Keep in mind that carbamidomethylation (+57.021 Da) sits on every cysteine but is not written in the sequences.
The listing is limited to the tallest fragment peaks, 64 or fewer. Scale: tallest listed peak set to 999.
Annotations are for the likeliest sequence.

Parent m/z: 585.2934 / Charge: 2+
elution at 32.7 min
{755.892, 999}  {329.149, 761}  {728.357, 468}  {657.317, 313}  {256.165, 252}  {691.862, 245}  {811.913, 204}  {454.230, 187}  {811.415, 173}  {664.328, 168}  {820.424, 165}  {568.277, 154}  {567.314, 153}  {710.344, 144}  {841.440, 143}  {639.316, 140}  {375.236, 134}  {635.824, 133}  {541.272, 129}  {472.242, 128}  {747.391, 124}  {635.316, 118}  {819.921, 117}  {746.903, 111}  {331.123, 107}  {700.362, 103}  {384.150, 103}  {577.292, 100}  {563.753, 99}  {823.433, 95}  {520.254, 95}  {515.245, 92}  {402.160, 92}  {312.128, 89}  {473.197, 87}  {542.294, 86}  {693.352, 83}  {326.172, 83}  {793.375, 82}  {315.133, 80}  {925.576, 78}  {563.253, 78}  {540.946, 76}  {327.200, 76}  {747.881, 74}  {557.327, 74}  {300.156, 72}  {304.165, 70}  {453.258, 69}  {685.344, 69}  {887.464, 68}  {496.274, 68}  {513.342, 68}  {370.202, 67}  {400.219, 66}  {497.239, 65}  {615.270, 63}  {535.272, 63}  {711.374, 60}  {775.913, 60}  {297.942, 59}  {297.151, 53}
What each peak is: b3 (256.165), int DAI (300.156), b4 (327.200), y2 (329.149), int SGAD (331.123), b7 (542.294), b8-H2O (639.316), b8 (657.317), a9 (700.362), b9-H2O (710.344), b9 (728.357), b10-H2O (823.433), b10 (841.440)
Peptide call: AALASGADAIYF - 0.99
Mods: none
Cleavages seen: 6 of 11
Source protein: Peptidase, U32 family (MXAN_5839, Q1D047)
Protein positions: 20-31
Species: Myxococcus xanthus
Termini: one end was not made by the enzyme
Order not shown by the fragments: A1-L3, S5-A7, Y11-F12

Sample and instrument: Taxon: Myxococcus xanthus DK 1622. The sample: strain: DK1622 background; material: cells. Cleavage enzyme: trypsin. Setup: Orbitrap Exploris 480, HCD.